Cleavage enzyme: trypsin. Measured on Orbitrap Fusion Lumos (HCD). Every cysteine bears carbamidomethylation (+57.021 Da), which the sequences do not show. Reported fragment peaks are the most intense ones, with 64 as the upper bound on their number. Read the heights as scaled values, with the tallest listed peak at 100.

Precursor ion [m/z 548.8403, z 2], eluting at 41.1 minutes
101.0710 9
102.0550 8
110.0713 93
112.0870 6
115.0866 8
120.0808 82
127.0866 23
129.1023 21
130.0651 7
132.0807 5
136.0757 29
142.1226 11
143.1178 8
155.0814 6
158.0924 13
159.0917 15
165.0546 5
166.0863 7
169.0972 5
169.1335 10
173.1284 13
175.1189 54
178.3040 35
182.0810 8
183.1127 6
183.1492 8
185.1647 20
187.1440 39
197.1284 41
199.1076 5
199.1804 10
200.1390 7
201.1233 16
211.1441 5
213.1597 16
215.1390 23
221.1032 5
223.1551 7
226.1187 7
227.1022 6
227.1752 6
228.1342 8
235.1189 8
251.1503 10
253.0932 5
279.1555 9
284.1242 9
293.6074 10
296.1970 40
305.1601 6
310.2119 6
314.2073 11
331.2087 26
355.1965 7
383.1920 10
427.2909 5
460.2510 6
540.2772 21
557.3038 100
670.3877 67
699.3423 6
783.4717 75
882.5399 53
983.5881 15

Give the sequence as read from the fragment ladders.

Precursor at m/z 548.8403 and 2+, hence neutral mass 1095.666 Da.

We read the y series from the C-terminus, starting from water plus a proton (19.018):
y1 175.1189: +156.1011 = R
y 331.2087: +156.0898 = a mass that would fit R, or G + V
y 460.2510: +129.0423 = E
y 557.3038: +97.0528 = P
y 670.3877: +113.0839 = L/I
y 783.4717: +113.0840 = L/I
y 882.5399: +99.0682 = V
y 983.5881: +101.0482 = T
Last y -> MH+ (whole peptide): 113.09 = L/I

b ions, from the N-terminus, starting at a proton (1.007):
b2 215.1390: +214.1317 = a mass that would fit L/I + T
b3 314.2073: +99.0683 = V
b4 427.2909: +113.0836 = L/I

From these steps alone: LTVLLPE[156.0898]R. L stands for leucine or isoleucine, which have the same mass.

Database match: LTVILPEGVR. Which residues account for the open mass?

GV weighs 156.090, for the gap of 156.0898.
Total: 1095.665 Da calculated, 1095.666 Da from the precursor.

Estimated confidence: secure
Labelled peaks:
immonium E 102.0550
immonium R-NH3 112.0870
y1-NH3 158.0924
int. TV-CO 173.1284
y1 175.1189
int. TV-H2O 183.1127
int. LP-CO 183.1492
int. VI-CO 185.1647
a2 187.1440
b2-H2O 197.1284
int. PE-CO 199.1076
int. IL-CO 199.1804
int. TV 201.1233
int. LP 211.1441
int. VI 213.1597
b2 215.1390
int. PE 227.1022
int. IL 227.1752
y5(2+) 279.1555
int. PEG 284.1242
b3-H2O 296.1970
b3 314.2073
y3 331.2087
int. PEGV 383.1920
b4 427.2909
y4 460.2510
y5-NH3 540.2772
y5 557.3038
y6 670.3877
y7 783.4717
y8 882.5399
y9 983.5881